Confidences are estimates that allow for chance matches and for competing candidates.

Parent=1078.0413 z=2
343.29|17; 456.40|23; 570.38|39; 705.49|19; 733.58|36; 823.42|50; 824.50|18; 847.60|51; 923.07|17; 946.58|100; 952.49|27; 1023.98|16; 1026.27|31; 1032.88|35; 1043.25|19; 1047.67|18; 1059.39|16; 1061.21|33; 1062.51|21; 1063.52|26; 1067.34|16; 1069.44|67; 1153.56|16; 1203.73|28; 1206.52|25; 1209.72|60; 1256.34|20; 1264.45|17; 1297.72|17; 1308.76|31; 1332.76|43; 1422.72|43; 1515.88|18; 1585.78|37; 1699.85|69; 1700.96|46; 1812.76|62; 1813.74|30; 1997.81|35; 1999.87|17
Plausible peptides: {"[TMT6plex]-IINYNVEQEC[Carbamidomethyl]NNFLR": "very high, 99%"}
PTMs: a TMT 6/10/11-plex tag on the N-terminus and carbamidomethylation on C10 | Molecular formula: C91[13C]4H148N25[15N]O29S | Precursor error: -2.3 ppm | Bonds covered: 8 of 14 | Protein: WASH complex subunit 5 (WASHC5, Q12768) | Taxon: Homo sapiens | Order not shown by the fragments: E7-Q8, C10-R15
Peak assignments: [(823.42, "y6"), (952.49, "y7"), (1209.72, "y9"), (1308.76, "y10"), (1422.72, "y11"), (1585.78, "y12"), (1699.85, "y13"), (1812.76, "y14"), (343.29, "b1"), (456.40, "b2"), (570.38, "b3"), (733.58, "b4"), (847.60, "b5"), (946.58, "b6"), (1203.73, "b8"), (1332.76, "b9"), (1062.51, "y8-H2O"), (1063.52, "y8-NH3"), (705.49, "a4"), (1047.67, "a7"), (1069.44, "p-H2O^2"), (824.50, "y6 isotope"), (1700.96, "y13 isotope"), (1813.74, "y14 isotope")]

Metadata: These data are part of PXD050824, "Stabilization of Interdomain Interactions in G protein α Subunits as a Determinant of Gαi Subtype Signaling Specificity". The sample under study is from Homo sapiens. Proteolysis was carried out with trypsin. The instrument was Orbitrap Fusion, and the fragmentation method was CID. The fragment scans are low resolution (about ±0.5 m/z).